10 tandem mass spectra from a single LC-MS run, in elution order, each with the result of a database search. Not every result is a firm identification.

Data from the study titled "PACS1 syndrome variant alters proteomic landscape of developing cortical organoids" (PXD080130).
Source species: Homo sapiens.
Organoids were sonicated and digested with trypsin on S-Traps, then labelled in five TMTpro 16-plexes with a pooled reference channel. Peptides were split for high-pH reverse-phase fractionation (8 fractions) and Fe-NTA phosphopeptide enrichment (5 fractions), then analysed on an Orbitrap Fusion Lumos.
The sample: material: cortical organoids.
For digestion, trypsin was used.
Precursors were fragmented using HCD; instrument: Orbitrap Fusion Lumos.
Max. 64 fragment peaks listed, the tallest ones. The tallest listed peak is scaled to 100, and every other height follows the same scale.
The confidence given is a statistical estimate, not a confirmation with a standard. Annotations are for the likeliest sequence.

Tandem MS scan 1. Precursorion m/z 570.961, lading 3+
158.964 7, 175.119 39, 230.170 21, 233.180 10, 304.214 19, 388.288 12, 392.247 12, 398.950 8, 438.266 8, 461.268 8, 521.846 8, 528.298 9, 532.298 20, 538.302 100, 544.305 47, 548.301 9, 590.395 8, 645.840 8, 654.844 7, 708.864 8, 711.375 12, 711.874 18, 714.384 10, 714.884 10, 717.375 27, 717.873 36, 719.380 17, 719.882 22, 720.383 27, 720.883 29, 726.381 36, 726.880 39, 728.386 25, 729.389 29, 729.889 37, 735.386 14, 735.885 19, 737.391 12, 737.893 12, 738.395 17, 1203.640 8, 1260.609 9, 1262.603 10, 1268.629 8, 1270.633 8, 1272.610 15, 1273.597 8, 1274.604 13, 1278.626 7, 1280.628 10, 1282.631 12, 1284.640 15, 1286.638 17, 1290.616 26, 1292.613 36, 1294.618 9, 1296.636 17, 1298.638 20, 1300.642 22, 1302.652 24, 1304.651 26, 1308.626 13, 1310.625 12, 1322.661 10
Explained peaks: 175.119 is y1, 304.214 is y2^2, 392.247 is b1, 461.268 is b2-H3PO4, 538.302 is precursor-H3PO4^3, 548.301 is b3-H3PO4, 590.395 is y2-NH3, 719.882 is b9-H3PO4^2, 720.383 is b9-H3PO4^2 13C, 720.883 is b9-H3PO4^2 13C2
Peptide call: [TMTpro]-SS[Phospho]SGGSQEK[TMTpro]R
Posterior probability: 0.55
Could also be: [TMTpro]-SSS[Phospho]GGSQEK[TMTpro]R (0.20); [TMTpro]-SSSGGS[Phospho]QEK[TMTpro]R (0.20)
Localization is not certain.
Species: Homo sapiens

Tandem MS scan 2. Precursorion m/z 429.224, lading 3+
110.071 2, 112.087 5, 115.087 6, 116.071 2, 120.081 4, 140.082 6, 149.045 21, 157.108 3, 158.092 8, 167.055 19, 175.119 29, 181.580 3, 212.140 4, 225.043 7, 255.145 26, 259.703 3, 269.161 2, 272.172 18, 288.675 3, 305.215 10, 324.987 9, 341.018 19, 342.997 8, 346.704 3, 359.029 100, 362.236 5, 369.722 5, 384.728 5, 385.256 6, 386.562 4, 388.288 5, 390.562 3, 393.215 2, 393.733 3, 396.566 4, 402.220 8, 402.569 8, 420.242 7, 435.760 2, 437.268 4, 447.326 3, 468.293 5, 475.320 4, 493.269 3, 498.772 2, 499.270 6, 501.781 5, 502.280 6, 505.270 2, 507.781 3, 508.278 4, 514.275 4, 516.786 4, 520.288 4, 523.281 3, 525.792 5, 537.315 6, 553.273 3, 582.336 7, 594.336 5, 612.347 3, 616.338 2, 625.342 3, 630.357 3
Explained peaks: 112.087 is immonium R-NH3, 157.108 is y1-H2O, 158.092 is y1-NH3, 175.119 is y1, 255.145 is y2-NH3, 272.172 is y2, 288.675 is b2^2, 305.215 is cleaved tag, 384.728 is y7-H3PO4^2, 385.256 is y3, 396.566 is precursor-H3PO4^3, 402.220 is b5-H3PO4^2, 420.242 is b1, 468.293 is y4-H3PO4, 612.347 is y6-H3PO4, 616.338 is b3-NH3
Peptide call: [TMTpro]-DRGST[Phospho]LPR
Posterior probability: 0.90
Could also be: [TMTpro]-DRGS[Phospho]TLPR (0.10)
Localization is not certain.
Bond coverage: 5 of 7
Species: Homo sapiens

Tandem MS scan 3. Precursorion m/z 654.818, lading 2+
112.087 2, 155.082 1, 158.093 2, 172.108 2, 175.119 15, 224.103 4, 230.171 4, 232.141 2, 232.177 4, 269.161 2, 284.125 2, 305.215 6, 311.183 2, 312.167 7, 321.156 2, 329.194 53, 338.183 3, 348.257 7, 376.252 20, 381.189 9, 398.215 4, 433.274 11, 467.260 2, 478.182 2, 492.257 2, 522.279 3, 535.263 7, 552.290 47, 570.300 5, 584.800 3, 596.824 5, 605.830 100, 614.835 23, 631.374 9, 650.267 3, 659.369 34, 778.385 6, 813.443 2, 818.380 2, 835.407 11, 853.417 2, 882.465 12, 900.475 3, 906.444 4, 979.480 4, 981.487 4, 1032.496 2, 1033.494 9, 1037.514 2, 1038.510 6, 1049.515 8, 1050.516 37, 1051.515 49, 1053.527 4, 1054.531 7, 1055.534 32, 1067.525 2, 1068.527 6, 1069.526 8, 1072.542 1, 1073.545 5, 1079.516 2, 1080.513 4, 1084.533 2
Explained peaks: 112.087 is immonium R-NH3, 155.082 is int. GP, 158.093 is y1-NH3, 175.119 is y1, 232.141 is y2, 284.125 is int. GPE, 305.215 is cleaved tag, 311.183 is y3-H2O, 312.167 is y3-NH3, 329.194 is y3, 348.257 is a1, 376.252 is b1, 398.215 is y4-H3PO4, 433.274 is b2, 478.182 is y4-H2O, 552.290 is y6-H3PO4, 605.830 is precursor-H3PO4^2, 631.374 is a4, 650.267 is y6, 659.369 is b4, 778.385 is y8-H3PO4, 813.443 is b6, 835.407 is y9-H3PO4, 882.465 is b7-H3PO4
Peptide call: [TMTpro]-AGPEPGS[Phospho]PGR
Posterior probability: 0.99
Bond coverage: 7 of 9
Species: Homo sapiens

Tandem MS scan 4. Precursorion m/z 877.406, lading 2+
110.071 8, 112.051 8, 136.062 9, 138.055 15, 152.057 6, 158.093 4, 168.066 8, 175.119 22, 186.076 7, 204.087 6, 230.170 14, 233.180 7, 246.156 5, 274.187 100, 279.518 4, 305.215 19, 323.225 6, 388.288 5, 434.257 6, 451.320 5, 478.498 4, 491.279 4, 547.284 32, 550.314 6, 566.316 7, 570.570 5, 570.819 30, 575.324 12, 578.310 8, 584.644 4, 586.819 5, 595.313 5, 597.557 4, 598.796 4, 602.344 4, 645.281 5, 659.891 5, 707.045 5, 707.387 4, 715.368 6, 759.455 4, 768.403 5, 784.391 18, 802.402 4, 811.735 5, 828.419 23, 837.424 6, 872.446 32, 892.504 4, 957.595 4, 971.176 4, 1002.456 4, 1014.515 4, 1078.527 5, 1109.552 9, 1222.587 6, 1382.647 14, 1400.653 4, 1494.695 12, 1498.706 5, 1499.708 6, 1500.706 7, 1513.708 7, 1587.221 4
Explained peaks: 110.071 is immonium H, 158.093 is y1-NH3, 175.119 is y1, 274.187 is y2, 305.215 is cleaved tag, 434.257 is b1, 491.279 is b2, 547.284 is y5, 550.314 is a3, 578.310 is b3, 598.796 is b9-H3PO4^2, 645.281 is y6-NH3, 715.368 is b4, 784.391 is b5-H3PO4, 828.419 is precursor-H3PO4^2, 872.446 is y8, 1078.527 is y10-H3PO4, 1109.552 is b8-H3PO4, 1222.587 is y12-H3PO4, 1382.647 is b11-H3PO4
Peptide call: [TMTpro]-EGSHS[Phospho]PLDSADVR
Posterior probability: 0.99
Bond coverage: 8 of 12
Species: Homo sapiens

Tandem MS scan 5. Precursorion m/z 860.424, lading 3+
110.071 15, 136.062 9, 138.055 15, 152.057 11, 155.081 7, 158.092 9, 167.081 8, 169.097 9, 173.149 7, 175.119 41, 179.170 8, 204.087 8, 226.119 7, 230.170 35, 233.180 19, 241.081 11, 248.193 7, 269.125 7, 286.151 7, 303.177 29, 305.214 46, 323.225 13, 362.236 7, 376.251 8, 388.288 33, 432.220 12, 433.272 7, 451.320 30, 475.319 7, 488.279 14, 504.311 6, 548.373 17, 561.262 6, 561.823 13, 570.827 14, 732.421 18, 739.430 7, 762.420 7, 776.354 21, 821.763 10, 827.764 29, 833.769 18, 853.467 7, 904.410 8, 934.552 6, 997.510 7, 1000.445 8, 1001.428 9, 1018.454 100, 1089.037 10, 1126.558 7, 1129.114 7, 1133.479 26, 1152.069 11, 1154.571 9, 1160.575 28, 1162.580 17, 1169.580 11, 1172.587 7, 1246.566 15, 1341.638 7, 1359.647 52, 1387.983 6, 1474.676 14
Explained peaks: 158.092 is y1-NH3, 175.119 is y1, 286.151 is y2-NH3, 303.177 is y2, 305.214 is cleaved tag, 362.236 is b1, 432.220 is y3, 488.279 is b3-H3PO4, 504.311 is b5-H3PO4^2, 561.262 is y4, 561.823 is b6-H3PO4^2, 732.421 is b9-H3PO4^2, 776.354 is y6, 827.764 is precursor-H3PO4^3, 853.467 is b11-H3PO4^2, 904.410 is y7, 997.510 is y14^2, 1000.445 is y8-H2O, 1001.428 is y8-NH3, 1018.454 is y8, 1133.479 is y9, 1246.566 is y10, 1341.638 is y11-H2O, 1359.647 is y11, 1474.676 is y12
Peptide call: [TMTpro]-GGS[Phospho]SK[TMTpro]DLLDNQSQEEQR
Posterior probability: 0.98
Bond coverage: 13 of 16
Species: Homo sapiens

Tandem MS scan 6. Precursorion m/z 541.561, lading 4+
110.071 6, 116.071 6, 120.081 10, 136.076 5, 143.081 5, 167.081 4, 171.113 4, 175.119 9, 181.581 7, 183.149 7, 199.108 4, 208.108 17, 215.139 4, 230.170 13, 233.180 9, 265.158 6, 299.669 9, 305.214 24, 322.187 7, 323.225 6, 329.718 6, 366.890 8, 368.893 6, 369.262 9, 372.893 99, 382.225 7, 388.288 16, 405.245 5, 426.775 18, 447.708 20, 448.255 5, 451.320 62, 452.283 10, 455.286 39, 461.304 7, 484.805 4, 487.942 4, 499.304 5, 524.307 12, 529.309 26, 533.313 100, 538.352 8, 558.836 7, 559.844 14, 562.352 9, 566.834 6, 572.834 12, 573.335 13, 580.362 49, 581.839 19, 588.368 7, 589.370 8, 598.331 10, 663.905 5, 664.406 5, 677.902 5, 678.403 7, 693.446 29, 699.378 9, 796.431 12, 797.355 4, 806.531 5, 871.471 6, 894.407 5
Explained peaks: 305.214 is cleaved tag, 369.262 is b1^2, 426.775 is b2^2, 451.320 is y1, 455.286 is b3^2, 533.313 is b5-H3PO4^2, 562.352 is y2-H2O, 580.362 is y2, 581.839 is b6-H3PO4^2, 693.446 is y3, 806.531 is y4
Peptide call: [TMTpro]-K[TMTpro]DGSS[Phospho]PPLLEK[TMTpro]
Posterior probability: 0.85
Could also be: [TMTpro]-K[TMTpro]DGS[Phospho]SPPLLEK[TMTpro] (0.15)
Localization is not certain.
Bond coverage: 7 of 10
Species: Homo sapiens

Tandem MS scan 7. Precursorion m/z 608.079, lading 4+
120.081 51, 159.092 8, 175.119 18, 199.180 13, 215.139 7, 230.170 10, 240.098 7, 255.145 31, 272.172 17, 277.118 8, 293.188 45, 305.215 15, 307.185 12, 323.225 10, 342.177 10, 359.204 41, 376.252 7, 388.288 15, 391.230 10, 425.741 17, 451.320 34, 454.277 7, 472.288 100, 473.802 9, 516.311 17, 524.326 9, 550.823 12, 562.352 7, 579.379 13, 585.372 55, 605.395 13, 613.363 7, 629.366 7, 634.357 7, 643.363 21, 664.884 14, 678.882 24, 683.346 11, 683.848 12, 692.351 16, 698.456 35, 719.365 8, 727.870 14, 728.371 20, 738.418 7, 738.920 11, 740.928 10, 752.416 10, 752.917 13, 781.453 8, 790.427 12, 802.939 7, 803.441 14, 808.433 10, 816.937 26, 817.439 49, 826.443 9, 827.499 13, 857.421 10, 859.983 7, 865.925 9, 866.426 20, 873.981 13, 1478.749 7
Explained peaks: 159.092 is immonium W, 175.119 is y1, 255.145 is y2-NH3, 272.172 is y2, 293.188 is y5^2, 305.215 is cleaved tag, 342.177 is y3-NH3, 359.204 is y3, 454.277 is y4-H2O, 472.288 is y4, 585.372 is y5, 808.433 is y11^2, 873.981 is b10-H3PO4^2
Peptide call: [TMTpro]-HRESWSS[Phospho]TK[TMTpro]GILSPR
Posterior probability: 0.30
Could also be: [TMTpro]-HRESWS[Phospho]STK[TMTpro]GILSPR (0.25); [TMTpro]-HRESWSST[Phospho]K[TMTpro]GILSPR (0.20); [TMTpro]-HRES[Phospho]WSSTK[TMTpro]GILSPR (0.15)
Localization is not certain.
Species: Homo sapiens

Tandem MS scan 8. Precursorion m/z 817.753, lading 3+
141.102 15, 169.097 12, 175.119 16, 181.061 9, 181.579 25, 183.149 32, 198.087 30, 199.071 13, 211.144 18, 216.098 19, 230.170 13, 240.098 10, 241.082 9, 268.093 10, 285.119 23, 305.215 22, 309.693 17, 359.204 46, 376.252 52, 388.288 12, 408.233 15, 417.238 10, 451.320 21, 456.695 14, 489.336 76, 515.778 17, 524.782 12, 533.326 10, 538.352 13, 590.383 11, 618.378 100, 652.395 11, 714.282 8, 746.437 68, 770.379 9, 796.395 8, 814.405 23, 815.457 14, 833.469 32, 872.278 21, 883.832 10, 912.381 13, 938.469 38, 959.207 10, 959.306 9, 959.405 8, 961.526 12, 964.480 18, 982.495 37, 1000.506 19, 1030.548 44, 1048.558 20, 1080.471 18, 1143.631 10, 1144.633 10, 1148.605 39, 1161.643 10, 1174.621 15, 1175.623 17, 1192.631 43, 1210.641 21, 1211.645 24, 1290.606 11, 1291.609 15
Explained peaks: 141.102 is int. PA-CO, 169.097 is int. PA, 175.119 is y1, 183.149 is int. LP-CO, 198.087 is int. QS-H2O, 211.144 is int. LP, 216.098 is int. QS, 305.215 is cleaved tag, 359.204 is y3, 376.252 is b1, 456.695 is y8^2, 489.336 is b2, 590.383 is a3, 618.378 is b3, 714.282 is y6, 746.437 is b4, 814.405 is y8-H3PO4, 815.457 is b5-H2O, 833.469 is b5, 912.381 is y8, 961.526 is b6, 982.495 is y10-H3PO4, 1030.548 is b7-H2O, 1048.558 is b7, 1080.471 is y10, 1143.631 is b8-H2O, 1144.633 is b8-H2O 13C, 1161.643 is b8, 1192.631 is y12-H3PO4, 1290.606 is y12, 1291.609 is y12 13C
Peptide call: [TMTpro]-ALEQSQSLPLPAPTSTS[Phospho]PSR
Posterior probability: 0.80
Could also be: [TMTpro]-ALEQSQSLPLPAPTS[Phospho]TSPSR (0.10); [TMTpro]-ALEQSQSLPLPAPTST[Phospho]SPSR (0.05)
Localization is not certain.
Species: Homo sapiens

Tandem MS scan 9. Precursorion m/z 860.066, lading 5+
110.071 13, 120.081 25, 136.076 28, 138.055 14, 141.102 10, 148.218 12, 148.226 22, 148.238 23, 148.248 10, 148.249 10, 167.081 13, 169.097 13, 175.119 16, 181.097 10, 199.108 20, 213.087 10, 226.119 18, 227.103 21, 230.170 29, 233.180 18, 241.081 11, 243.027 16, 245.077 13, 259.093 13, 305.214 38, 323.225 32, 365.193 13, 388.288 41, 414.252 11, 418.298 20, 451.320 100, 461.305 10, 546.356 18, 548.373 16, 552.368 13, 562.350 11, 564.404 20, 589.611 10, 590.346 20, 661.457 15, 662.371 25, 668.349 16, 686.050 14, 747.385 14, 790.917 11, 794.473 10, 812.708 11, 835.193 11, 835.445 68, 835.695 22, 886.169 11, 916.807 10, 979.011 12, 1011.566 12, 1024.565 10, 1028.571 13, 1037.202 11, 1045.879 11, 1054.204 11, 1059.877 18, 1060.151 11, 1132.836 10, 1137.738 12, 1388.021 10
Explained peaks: 110.071 is immonium H, 120.081 is immonium F, 136.076 is immonium Y, 305.214 is cleaved tag, 418.298 is b1, 451.320 is y1, 546.356 is b2, 564.404 is y2, 661.457 is y3, 662.371 is b11^3, 686.050 is b12^3, 794.473 is b4, 1028.571 is b12^2
Peptide call: [TMTpro]-IQFTSLYHK[TMTpro]EEAPAS[Phospho]PLRPLYPQIS[Phospho]PLK[TMTpro]
Posterior probability: 0.35
Could also be: [TMTpro]-IQFTSLYHK[TMTpro]EEAPASPLRPLY[Phospho]PQIS[Phospho]PLK[TMTpro] (0.20); [TMTpro]-IQFTS[Phospho]LYHK[TMTpro]EEAPASPLRPLYPQIS[Phospho]PLK[TMTpro] (0.05); [TMTpro]-IQFTS[Phospho]LYHK[TMTpro]EEAPAS[Phospho]PLRPLYPQISPLK[TMTpro] (0.05)
Localization is not certain.

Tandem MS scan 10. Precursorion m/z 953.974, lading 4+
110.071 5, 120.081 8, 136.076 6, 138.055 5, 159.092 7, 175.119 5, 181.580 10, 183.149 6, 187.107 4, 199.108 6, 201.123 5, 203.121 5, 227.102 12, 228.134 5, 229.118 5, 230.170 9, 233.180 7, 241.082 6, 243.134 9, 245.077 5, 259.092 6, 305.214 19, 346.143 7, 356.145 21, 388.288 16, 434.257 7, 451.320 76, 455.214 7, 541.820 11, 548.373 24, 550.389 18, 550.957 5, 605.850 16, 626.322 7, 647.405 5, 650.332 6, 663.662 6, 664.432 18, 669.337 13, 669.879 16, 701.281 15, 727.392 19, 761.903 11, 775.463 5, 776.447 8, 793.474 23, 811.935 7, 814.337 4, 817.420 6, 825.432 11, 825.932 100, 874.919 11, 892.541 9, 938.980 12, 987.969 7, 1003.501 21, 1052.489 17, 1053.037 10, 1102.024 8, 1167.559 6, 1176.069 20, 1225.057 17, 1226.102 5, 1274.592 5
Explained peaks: 199.108 is int. PE-CO, 201.123 is int. EV-CO, 227.102 is int. PE, 229.118 is int. EV, 241.082 is int. EE-H2O, 243.134 is int. LE, 259.092 is int. EE, 305.214 is cleaved tag, 346.143 is int. VMD, 356.145 is int. PEE, 434.257 is b1, 451.320 is y1, 455.214 is int. PEEV, 541.820 is b4^2, 550.389 is y2, 605.850 is b5^2, 647.405 is y3-NH3, 650.332 is b3, 664.432 is y3, 669.879 is b6^2, 701.281 is int. PEEVMD, 727.392 is b7^2, 761.903 is b8-H3PO4^2, 775.463 is y4-H2O, 776.447 is y4-NH3, 793.474 is y4, 825.932 is b9-H3PO4^2, 874.919 is b9^2, 892.541 is y5, 938.980 is b11-H3PO4^2, 987.969 is b11^2, 1003.501 is b12-H3PO4^2, 1052.489 is b12^2, 1053.037 is b13-H3PO4^2, 1102.024 is b13^2, 1176.069 is b15-H3PO4^2, 1225.057 is b15^2, 1274.592 is b16^2
Peptide call: [TMTpro]-ESEK[TMTpro]QQDS[Phospho]QPEEVMDVLEMVENVK[TMTpro]
Posterior probability: 0.99
Bond coverage: 17 of 23
Species: Homo sapiens